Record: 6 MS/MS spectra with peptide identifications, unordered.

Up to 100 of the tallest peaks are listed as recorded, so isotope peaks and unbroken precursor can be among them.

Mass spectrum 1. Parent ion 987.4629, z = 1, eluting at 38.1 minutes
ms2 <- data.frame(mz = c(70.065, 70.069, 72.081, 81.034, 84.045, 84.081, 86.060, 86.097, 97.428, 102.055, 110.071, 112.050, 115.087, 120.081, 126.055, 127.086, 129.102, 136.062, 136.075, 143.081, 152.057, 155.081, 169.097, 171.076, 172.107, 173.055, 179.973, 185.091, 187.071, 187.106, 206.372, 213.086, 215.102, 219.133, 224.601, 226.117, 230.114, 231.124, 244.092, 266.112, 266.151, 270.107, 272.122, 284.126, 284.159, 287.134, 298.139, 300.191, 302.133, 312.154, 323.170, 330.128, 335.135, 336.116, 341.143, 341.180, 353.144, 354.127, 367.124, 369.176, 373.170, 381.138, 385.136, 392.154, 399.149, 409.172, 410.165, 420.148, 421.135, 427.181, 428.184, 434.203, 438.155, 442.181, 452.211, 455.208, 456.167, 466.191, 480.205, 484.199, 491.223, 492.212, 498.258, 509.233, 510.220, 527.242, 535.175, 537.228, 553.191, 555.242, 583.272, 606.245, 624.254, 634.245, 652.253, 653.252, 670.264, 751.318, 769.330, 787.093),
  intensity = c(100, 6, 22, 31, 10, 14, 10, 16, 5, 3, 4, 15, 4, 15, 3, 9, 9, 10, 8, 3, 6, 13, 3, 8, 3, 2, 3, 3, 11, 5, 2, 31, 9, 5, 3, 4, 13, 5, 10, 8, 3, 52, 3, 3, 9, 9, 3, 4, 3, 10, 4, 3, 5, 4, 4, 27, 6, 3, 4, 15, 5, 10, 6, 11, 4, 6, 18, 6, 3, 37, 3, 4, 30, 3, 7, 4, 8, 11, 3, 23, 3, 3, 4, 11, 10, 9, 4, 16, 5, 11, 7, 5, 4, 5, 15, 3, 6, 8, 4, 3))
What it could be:
  GEGPDVDVSL | 0.99
Peak identities: imm. P 70.07 | int(GPD) 270.11 | int(PDVD) 427.18 | b5-H2O 438.16 | imm. V 72.08 | b6-H2O 537.23 | imm. L/I 86.10 | b7-H2O 652.25 | int(GPDV) 369.18 | b2 187.07 | b6 555.24 | b3 244.09 | imm. E-H2O 84.05 | int(PDV) 312.15 | a6 527.24 | b8-H2O 751.32 | b5 456.17 | b7 670.26 | y2 219.13 | int(EGPD) 399.15 | b8 769.33 | y3-H2O 300.19 | b4 341.14 | int(PDVD) iso1 428.18 | b7-H2O iso1 653.25 | int(DVD) 330.13 | int(DVS) 302.13 | imm. E 102.06

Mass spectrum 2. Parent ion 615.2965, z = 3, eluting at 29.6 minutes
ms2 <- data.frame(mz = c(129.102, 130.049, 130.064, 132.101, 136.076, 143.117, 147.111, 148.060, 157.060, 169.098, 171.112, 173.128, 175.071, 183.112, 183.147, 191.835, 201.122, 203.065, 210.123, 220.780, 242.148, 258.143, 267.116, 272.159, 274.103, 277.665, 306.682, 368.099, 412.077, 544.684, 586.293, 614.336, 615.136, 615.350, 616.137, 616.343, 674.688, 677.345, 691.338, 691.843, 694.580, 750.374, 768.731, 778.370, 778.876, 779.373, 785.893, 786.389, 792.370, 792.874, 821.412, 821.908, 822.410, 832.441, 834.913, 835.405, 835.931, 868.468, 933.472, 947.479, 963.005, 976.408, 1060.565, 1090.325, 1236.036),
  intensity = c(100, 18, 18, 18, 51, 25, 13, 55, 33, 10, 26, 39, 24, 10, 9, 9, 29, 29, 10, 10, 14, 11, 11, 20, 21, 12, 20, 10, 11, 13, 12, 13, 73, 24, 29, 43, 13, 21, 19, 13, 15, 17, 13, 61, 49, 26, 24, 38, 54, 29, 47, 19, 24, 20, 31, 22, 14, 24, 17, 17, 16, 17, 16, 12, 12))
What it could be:
  SDAASQRMEPRAPWIE | 0.90
Peak identities: y1 148.06 | b14^2+ 792.37 | y14^2+ 821.41 | y13^2+ iso1 786.39 | b14^2+ iso1 792.87 | b2 203.07 | y7 868.47 | y13^2+ 785.89 | a2 175.07 | y14^2+ iso2 822.41 | b3 274.10 | y14^2+ iso1 821.91 | y1-H2O 130.05 | y12^2+ 750.37 | b9 976.41

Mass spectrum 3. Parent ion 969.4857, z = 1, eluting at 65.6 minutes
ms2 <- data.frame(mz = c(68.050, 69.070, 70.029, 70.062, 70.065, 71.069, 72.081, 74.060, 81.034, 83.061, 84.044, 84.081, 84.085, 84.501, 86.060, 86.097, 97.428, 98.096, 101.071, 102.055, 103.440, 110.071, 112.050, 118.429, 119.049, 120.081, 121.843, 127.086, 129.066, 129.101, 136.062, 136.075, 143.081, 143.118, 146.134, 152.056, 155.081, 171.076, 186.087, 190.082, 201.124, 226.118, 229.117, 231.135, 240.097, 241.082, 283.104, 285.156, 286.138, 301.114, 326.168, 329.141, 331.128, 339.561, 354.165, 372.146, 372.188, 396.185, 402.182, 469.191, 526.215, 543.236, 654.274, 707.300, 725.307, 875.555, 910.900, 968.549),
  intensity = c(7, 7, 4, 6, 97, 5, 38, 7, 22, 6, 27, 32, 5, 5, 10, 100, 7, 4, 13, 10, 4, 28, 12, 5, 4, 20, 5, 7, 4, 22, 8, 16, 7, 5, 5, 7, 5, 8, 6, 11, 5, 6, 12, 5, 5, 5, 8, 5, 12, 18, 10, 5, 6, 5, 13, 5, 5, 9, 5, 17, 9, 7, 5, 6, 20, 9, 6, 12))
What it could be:
  [Gln->pyro-Glu]-QEIDGQALL | 0.99
Peak identities: imm. L/I 86.10 | a1 84.04 | b7 725.31 | int(DGQ) 301.11 | b4 469.19 | b3 354.17 | imm. Q 101.07 | int(IDG) 286.14 | imm. E 102.06 | a3 326.17 | b5 526.22 | b7-H2O 707.30 | b6 654.27 | b2 241.08

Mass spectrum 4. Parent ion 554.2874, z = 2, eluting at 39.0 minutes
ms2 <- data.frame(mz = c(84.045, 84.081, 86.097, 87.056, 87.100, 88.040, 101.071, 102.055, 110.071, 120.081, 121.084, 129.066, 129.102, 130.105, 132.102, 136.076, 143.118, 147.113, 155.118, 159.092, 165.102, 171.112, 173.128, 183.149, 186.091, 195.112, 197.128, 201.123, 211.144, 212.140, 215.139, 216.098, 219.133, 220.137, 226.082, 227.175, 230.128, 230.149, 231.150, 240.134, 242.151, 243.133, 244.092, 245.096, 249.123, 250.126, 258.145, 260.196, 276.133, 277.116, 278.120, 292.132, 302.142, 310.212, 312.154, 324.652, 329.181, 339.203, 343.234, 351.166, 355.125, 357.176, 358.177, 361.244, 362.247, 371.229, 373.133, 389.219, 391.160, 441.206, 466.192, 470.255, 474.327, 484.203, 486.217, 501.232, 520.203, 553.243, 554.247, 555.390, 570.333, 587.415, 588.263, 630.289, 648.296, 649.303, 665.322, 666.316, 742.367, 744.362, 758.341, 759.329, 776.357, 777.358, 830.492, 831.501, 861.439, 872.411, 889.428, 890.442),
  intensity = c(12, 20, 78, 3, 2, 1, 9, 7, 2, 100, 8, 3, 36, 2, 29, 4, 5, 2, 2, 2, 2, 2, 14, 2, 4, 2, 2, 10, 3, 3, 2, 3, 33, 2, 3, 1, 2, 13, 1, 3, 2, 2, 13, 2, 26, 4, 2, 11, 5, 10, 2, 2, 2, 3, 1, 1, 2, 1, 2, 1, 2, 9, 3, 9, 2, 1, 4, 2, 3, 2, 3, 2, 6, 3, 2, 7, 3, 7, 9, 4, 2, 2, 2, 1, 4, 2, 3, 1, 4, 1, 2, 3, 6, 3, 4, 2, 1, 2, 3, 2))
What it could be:
  KEDQFQLSL | 0.99
Peak identities: imm. F 120.08 | imm. L/I 86.10 | y2 219.13 | y1 132.10 | imm. K-NH3 84.08 | int(DQ) 244.09 | a2 230.15 | imm. E-H2O 84.05 | y2-H2O 201.12 | imm. Q 101.07 | imm. F iso1 121.08 | imm. E 102.06 | b4 501.23 | b6 776.36 | int(QF) 276.13 | int(EDQ) 373.13 | b5 648.30 | b2-H2O 240.13 | int(EDQF) 520.20 | b7 889.43 | b6-NH3 759.33 | b4-NH3 484.20 | b6 iso1 777.36 | int(DQ-CO) 216.10 | int(DQF) 391.16 | b2 258.15 | int(EDQ-H2O) 355.13 | imm. L/I iso1 87.10 | y2 iso1 220.14 | int(DQ) iso1 245.10 | b7-NH3 872.41 | int(QLS) 329.18 | b6-H2O 758.34 | int(FQL) 389.22 | int(QL) 242.15 | b5 iso1 649.30 | a7 861.44 | b5^2+ 324.65 | imm. D 88.04 | b5-H2O 630.29 | a2 iso1 231.15

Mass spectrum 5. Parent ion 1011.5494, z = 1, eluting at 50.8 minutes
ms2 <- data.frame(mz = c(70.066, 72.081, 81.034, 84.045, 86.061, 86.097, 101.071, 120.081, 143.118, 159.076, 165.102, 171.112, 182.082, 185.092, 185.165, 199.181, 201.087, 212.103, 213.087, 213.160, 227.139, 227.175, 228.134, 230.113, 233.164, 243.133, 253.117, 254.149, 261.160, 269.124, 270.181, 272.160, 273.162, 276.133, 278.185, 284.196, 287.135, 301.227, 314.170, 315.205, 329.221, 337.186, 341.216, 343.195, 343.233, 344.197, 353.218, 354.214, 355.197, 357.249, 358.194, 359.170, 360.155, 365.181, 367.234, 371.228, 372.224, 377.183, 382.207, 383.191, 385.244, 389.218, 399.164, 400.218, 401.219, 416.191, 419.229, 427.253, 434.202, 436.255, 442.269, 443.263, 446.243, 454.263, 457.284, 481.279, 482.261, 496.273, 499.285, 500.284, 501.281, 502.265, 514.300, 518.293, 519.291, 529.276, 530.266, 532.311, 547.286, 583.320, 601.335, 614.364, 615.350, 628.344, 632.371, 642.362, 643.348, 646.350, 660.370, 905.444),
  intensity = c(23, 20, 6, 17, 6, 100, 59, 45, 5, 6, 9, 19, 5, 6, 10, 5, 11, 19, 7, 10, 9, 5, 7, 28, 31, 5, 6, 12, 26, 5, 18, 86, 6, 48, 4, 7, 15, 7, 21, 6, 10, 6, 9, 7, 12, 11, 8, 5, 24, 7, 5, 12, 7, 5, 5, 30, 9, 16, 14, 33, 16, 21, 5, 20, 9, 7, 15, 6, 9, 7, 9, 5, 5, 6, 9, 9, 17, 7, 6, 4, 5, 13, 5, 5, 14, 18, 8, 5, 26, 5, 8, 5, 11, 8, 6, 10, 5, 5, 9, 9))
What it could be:
  IFQTGLVAY | 0.95
Peak identities: imm. L/I 86.10 | int(TGL) 272.16 | imm. Q 101.07 | imm. F 120.08 | a2 233.16 | int(TGLV) 371.23 | b2 261.16 | b5 547.29 | b3 389.22 | imm. V 72.08 | int(QTGL) 400.22 | int(GLV) 270.18 | b5-H2O 529.28 | imm. Q-NH3 84.05 | int(FQT) 377.18 | int(QTG) 287.14 | a5 519.29 | int(FQT-H2O) 359.17 | int(TGL-H2O) 254.15 | b6-H2O 642.36 | int(GLVA) 341.22 | int(FQTG) 434.20 | b6 660.37 | int(QTGL) iso1 401.22 | b5-NH3 530.27 | int(LVA) 284.20 | a6 632.37 | y2 253.12 | int(TGL) iso1 273.16 | y1 182.08 | b6-NH3 643.35 | int(QTG-H2O) 269.12

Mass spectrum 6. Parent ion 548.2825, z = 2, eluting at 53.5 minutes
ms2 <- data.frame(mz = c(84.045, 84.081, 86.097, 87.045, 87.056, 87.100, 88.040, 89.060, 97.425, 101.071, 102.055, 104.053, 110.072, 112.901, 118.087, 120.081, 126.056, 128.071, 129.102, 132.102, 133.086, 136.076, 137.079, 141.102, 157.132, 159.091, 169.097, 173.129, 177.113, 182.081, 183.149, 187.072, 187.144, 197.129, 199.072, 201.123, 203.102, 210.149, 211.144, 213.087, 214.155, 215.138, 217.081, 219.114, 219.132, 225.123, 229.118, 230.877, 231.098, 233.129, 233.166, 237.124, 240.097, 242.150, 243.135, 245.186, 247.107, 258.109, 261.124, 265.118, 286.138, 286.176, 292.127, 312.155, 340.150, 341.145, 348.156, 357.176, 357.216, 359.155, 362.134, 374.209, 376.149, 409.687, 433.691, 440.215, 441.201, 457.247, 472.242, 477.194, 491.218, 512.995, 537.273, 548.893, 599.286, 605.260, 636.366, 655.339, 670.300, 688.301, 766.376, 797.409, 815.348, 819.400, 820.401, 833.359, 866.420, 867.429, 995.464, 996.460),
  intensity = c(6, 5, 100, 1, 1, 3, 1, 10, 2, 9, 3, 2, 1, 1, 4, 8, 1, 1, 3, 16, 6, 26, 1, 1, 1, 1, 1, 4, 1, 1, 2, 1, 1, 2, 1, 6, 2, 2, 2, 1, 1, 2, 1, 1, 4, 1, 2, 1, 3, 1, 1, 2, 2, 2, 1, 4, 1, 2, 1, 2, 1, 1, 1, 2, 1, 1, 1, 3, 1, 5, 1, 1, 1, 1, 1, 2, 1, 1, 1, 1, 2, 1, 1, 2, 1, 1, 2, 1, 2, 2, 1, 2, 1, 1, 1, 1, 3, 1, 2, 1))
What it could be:
  TEQLDTYIL | 0.90
Peak identities: imm. L/I 86.10 | imm. Y 136.08 | y1 132.10 | imm. Q 101.07 | imm. E-H2O 84.05 | int(LD-CO) 201.12 | b3 359.16 | y2 245.19 | imm. L/I iso1 87.10 | imm. E 102.06 | b2 231.10 | int(QLD) 357.18 | int(TY) 265.12 | int(QL) 242.15 | int(EQ) 258.11 | a2 203.10 | int(TY-CO) 237.12 | int(EQ-H2O) 240.10 | int(LD) 229.12 | b6-H2O 670.30 | imm. Y iso1 137.08 | b7-H2O 833.36 | b4 472.24 | int(TY-H2O) 247.11 | int(DT) 217.08 | imm. D 88.04 | b2-H2O 213.09 | b3-H2O 341.15 | int(DT-H2O) 199.07 | int(QL-CO) 214.16

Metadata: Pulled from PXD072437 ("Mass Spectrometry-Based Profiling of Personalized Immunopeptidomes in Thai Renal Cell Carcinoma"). The material is from Homo sapiens. The peptides were not produced by a protease digestion step. MS/MS acquired on Q Exactive HF.